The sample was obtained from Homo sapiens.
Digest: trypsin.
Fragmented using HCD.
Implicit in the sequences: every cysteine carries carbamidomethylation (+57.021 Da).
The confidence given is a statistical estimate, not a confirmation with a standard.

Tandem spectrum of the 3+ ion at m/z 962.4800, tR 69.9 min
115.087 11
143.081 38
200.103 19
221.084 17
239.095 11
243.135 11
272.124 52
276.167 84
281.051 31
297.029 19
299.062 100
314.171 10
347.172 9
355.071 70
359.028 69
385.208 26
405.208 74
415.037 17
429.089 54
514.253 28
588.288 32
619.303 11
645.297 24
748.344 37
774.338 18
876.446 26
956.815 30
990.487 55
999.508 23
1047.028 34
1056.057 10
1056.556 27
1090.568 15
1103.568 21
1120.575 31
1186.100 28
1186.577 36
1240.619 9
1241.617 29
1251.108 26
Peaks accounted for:
- 276.167: y2
- 405.208: y3
- 619.303: y5
- 748.344: y6
- 876.446: y7
- 1090.568: y9
- 999.508: y17^2
- 1056.057: y18^2
- 1120.575: y19^2
- 1186.100: y20^2
- 143.081: b2
- 272.124: b3
- 385.208: b4
- 514.253: b5
- 645.297: b6
- 774.338: b7
- 1240.619: b22^2
- 990.487: y17-H2O^2
- 1047.028: y18-H2O^2
- 1241.617: y21-H2O^2
- 115.087: a2
- 243.135: int EL
- 314.171: int AEL
- 1056.556: y18^2 isotope
Candidate peptides:
  AAELEMELNEHSLVIDTLKEVDETR picked at isotope +1 [0.90]
Molecular formula: C122H202N32O46S | Monoisotopic mass: 2883.4172 Da | Matched intensity: 56% | Bonds covered: 13 of 24 | Protein match: Prefoldin subunit 2 (PFDN2, Q9UHV9) | Species: Homo sapiens | Measured neutral mass: 2884.418 Da (M+1 peak)